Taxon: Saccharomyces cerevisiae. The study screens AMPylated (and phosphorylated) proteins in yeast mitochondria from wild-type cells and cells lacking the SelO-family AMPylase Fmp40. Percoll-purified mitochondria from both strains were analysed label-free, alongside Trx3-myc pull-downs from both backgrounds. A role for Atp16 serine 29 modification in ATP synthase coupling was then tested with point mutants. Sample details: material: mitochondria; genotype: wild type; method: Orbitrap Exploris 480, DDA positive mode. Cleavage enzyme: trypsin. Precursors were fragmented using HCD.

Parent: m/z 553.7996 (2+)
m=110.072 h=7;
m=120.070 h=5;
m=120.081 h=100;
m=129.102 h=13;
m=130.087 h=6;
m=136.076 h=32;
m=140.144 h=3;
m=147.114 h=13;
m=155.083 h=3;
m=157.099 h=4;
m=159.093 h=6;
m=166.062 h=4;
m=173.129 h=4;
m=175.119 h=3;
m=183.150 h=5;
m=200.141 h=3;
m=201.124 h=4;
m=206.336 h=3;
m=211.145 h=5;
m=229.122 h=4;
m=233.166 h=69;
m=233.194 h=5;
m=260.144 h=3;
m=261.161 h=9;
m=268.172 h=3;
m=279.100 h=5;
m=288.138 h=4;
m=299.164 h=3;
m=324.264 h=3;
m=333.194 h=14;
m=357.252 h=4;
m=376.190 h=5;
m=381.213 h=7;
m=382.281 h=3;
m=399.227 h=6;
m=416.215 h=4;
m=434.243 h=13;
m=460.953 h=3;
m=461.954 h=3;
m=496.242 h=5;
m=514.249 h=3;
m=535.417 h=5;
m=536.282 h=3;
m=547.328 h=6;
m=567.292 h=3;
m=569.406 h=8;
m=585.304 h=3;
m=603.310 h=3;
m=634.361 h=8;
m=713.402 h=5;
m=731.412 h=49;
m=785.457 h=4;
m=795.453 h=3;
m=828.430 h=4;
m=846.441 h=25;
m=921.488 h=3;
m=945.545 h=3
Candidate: FIDPSLTWK
Conf.: firm
PTMs: none | Elemental formula: C54H79N11O14 | Theoretical neutral mass: 1105.5808 Da | Precursor mass error: +3.5 ppm | Backbone bonds with an ion: 7 of 8 | Protein match: L-lactate dehydrogenase (cytochrome) (CYB2, P00175) | Precursor neutral mass: 1105.585 Da
Interpreted peaks:
  120.081 imm(F)
  129.102 y1-H2O+
  130.087 y1-NH3+
  147.114 y1+
  159.093 imm(W)
  173.129 int. SL-CO
  201.124 int. SL
  229.122 int. ID
  233.166 a2+
  261.161 b2+
  288.138 int. TW
  333.194 y2+
  376.190 b3+
  399.227 int. PSLT
  434.243 y3+
  547.328 y4+
  585.304 int. PSLTW
  634.361 y5+
  713.402 y6-H2O+
  731.412 y6+
  828.430 y7-H2O+
  846.441 y7+